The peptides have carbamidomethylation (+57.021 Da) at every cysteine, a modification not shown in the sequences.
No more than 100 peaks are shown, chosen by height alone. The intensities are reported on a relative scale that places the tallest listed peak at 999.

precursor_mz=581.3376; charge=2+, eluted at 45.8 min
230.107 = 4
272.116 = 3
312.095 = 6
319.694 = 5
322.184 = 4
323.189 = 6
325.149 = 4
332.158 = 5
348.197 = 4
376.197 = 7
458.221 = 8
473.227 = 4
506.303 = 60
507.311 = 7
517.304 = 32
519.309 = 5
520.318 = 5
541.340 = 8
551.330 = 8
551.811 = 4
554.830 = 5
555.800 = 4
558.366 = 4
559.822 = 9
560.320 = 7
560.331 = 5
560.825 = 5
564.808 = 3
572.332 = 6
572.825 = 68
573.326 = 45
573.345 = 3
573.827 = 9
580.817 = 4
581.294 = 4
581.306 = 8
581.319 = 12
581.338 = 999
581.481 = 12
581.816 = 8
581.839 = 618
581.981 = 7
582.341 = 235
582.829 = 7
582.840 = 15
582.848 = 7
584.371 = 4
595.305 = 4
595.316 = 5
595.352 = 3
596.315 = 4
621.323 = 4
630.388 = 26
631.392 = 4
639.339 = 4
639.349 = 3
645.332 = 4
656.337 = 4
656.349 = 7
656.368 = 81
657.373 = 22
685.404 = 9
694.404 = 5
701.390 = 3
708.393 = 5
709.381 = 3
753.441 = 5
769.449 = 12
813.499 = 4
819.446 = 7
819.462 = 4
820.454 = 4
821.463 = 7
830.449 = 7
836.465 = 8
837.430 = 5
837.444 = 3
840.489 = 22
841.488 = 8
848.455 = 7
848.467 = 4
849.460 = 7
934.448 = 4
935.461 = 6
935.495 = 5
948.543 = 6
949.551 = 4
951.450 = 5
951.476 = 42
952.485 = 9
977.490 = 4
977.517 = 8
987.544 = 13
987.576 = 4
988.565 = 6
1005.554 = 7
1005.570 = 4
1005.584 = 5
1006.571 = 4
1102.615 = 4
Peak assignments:
581.338	prec++
581.839	prec++ iso1
582.341	prec++ iso2
656.368	b6+
572.825	prec-NH3++
506.303	y4+
573.326	prec-NH3++ iso1
840.489	b8+
657.373	b6+ iso1
582.840	prec++ iso3
987.544	b9+
769.449	b7+
573.827	prec-NH3++ iso2
541.340	b5+
841.488	b8+ iso1
376.197	y3-NH3+
507.311	y4+ iso1
582.848	prec++ iso3
948.543	y8+
572.332	prec-H2O++
949.551	y8+ iso1
1006.571	y9+ iso1
322.184	y2+
1005.570	y9+
621.323	y5+
639.349	b6-NH3+
Candidates: {"RGITIDLAFR": "99%"}
Mods: none
Error: -5.1 ppm
Intensity explained: 82%
From protein: Elongation factor 1-alpha (tuf, A0ABY6HQ50)
Protein's organism: Candidatus Lokiarchaeum
Stretches of unproven order: I3-I5

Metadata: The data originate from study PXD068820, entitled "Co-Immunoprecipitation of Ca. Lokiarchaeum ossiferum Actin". Sampled organism(s): Candidatus Lokiarchaeum ossiferum. Protein digestion was performed with trypsin. MS/MS acquired on timsTOF HT.